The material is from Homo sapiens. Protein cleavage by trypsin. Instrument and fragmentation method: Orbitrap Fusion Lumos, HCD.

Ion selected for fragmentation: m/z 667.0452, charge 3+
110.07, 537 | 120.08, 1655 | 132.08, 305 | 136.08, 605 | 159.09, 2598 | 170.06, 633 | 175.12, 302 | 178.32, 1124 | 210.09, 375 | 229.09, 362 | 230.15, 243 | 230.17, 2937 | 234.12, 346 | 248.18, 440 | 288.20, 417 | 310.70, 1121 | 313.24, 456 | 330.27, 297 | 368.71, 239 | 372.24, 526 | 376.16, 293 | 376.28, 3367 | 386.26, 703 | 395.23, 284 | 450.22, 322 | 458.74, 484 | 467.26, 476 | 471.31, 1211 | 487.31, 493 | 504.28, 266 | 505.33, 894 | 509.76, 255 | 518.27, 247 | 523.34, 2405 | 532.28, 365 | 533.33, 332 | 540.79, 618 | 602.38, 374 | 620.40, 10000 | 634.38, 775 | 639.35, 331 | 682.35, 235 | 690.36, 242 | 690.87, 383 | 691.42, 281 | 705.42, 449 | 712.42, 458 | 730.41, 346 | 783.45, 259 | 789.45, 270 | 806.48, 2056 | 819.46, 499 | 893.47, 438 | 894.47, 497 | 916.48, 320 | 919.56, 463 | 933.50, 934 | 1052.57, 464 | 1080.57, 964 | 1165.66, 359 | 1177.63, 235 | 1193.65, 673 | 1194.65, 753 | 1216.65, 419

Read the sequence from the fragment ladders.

Neutral precursor mass: 1998.114 Da, from m/z 667.0452 at charge 3+.

Stepping through the y ions from the C-terminus, beginning from water plus a proton (19.018):
y1 376.28: +357.26 = K(+229.16)
y2 523.34: +147.06 = F
y3 620.40: +97.06 = P
y4 806.48: +186.08 = W
y5 919.56: +113.08 = L/I
Remaining mass between the last y ion and MH+: 1079.56 = an unresolved gap

The b series is read from the N-terminus and starts from a proton (1.007):
b2 505.33: +504.32 = possibly F + K(+229.16) (order not shown)
b3 634.38: +129.05 = E
b4 705.42: +71.04 = A
b5 819.46: +114.04 = N
b6 933.50: +114.04 = N
b7 1080.57: +147.07 = F
b8 1193.65: +113.08 = L/I

Partial sequence: [gap 504.32]EANNFLWPFK[+229.1629]. Each L may be isoleucine.

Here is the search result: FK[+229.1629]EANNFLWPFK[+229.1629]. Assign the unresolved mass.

504.32: FK[+229.1629], 504.326 by calculation
Its calculated mass is 1998.113 Da, and the precursor gives 1998.114.

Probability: 99%
Fragment annotation: 376.28 = y1+, 523.34 = y2+, 620.40 = y3+, 310.70 = y3++, 806.48 = y4+, 919.56 = y5+, 505.33 = b2+, 634.38 = b3+, 705.42 = b4+, 819.46 = b5+, 933.50 = b6+, 467.26 = b6++, 1080.57 = b7+, 540.79 = b7++, 1193.65 = b8+, 690.36 = b9++, 789.45 = y4-NH3+, 395.23 = y4-NH3++, 639.35 = y8-NH3++, 458.74 = b6-NH3++, 532.28 = b7-NH3++, 1052.57 = a7+, 1165.66 = a8+, 229.09 = int(NN), 376.16 = int(NNF), 487.31 = int(K[+229.1629]E), 120.08 = F immonium, 159.09 = W immonium, 230.17 = cleaved tag, 1194.65 = b8+ iso1